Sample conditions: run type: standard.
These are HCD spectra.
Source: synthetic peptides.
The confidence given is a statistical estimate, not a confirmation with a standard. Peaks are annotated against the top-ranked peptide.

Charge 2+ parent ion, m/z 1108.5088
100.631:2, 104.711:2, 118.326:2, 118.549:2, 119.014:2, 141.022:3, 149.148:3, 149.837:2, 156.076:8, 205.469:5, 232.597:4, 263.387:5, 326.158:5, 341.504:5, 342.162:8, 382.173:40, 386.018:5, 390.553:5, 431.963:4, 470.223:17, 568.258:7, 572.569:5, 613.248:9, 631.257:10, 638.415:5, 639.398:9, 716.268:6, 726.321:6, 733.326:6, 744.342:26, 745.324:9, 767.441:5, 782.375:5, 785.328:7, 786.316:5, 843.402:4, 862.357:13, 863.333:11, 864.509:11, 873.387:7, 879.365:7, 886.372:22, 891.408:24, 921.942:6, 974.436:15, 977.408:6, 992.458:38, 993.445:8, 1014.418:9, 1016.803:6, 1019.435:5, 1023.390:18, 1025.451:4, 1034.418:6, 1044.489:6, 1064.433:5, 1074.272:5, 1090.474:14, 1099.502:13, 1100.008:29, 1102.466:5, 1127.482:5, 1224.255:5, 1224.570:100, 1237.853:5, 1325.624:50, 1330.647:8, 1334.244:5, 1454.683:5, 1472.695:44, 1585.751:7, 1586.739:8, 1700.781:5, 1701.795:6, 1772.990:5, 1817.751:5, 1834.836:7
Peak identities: 156.076 = y1 +H | 382.173 = y3 +PE | 785.328 = y7 | 886.372 = y8 +T | 1014.418 = y9 +Q | 1224.570 = y11 +PL | 1325.624 = y12 +T | 1472.695 = y13 +F | 1585.751 = y14 +I | 1700.781 = y15 +D | 631.257 = b6 | 744.342 = b7 +I | 891.408 = b8 +F | 992.458 = b9 +T | 1330.647 = b12 +PLQ | 1834.836 = b17 | 1454.683 = y13-H2O | 613.248 = b6-H2O | 726.321 = b7-H2O | 873.387 = b8-H2O | 974.436 = b9-H2O | 1099.502 = prec-H2O++ | 1100.008 = prec-NH3++ | 1701.795 = y15 isotope
Top hit: GLSEEDIFTPLQTGSC(cam)VPEH
P(correct): 0.99
Chemical formula: C95H146N24O35S
Calculated monoisotopic mass: 2215.0103 Da
Measured neutral mass: 2215.003 Da
Residues whose order the peaks leave open: G1-E5, P10-L11, G14-V17, P18-E19